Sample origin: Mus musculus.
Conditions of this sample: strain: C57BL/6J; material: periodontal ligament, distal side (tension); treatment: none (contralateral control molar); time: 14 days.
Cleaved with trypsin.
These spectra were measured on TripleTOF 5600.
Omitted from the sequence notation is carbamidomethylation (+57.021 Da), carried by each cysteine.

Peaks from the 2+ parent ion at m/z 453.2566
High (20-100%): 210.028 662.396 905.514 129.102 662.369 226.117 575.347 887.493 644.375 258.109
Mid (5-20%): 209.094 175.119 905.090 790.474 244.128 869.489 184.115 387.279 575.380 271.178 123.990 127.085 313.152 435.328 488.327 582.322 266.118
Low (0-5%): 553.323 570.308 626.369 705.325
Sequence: DKSSTVLR (confidence 99%)
Modified residues: none | Molecular formula: C37H68N12O14 | Mass error: +0.9 ppm | Protein: Tenascin-N (Tnn, Q80Z71) | Organism: Mus musculus | Residues the ladder does not order: V6-L7
Peak annotations: 175.119 = y1; 387.279 = y3; 488.327 = y4; 575.347 = y5; 662.396 = y6; 790.474 = y7; 244.128 = b2; 271.178 = y2-NH3; 644.375 = y6-H2O; 226.117 = b2-H2O; 313.152 = b3-H2O